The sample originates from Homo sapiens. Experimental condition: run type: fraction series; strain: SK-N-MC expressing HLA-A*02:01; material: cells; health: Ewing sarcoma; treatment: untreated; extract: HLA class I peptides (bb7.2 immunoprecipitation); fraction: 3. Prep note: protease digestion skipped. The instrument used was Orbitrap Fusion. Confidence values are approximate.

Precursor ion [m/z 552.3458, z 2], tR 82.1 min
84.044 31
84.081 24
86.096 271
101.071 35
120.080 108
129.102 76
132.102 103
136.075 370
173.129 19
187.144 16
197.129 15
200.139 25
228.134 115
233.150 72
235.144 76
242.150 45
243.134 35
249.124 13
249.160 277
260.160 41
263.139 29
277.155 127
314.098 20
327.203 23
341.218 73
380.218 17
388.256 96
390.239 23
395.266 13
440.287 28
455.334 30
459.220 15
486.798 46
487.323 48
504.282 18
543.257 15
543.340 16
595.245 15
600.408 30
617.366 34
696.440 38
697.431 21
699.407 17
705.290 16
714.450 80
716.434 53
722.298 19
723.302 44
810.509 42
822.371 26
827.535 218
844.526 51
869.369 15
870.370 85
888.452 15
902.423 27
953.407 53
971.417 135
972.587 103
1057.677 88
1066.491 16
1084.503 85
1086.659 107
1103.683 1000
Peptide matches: {"YILNLVKQI": 0.99}
Chemical formula: C53H90N12O13
Precursor mass error: +1.8 ppm
Backbone bonds with an ion: 7 of 8
Protein: T-complex protein 1 subunit delta (CCT4, P50991)
Location: 282-290
Measured neutral mass: 1102.677 Da
Identified fragments: 84.04 is immonium Q-NH3; 84.08 is immonium K-NH3; 86.10 is immonium L/I; 101.07 is immonium Q; 132.10 is y1+; 136.08 is immonium Y; 200.14 is internal LN-CO; 228.13 is internal LN; 242.15 is y2-H2O+; 243.13 is y2-NH3+; 249.16 is a2+; 260.16 is y2+; 277.16 is b2+; 327.20 is internal NLV; 341.22 is internal ILN; 388.26 is y3+; 390.24 is b3+; 440.29 is internal LNLV; 486.80 is b8++; 487.32 is y4+; 504.28 is b4+; 543.34 is parent-H2O++; 600.41 is y5+; 617.37 is b5+; 697.43 is y6-NH3+; 699.41 is b6-NH3+; 714.45 is y6+; 716.43 is b6+; 810.51 is y7-NH3+; 827.54 is y7+; 844.53 is b7+; 972.59 is b8+; 1103.68 is parent+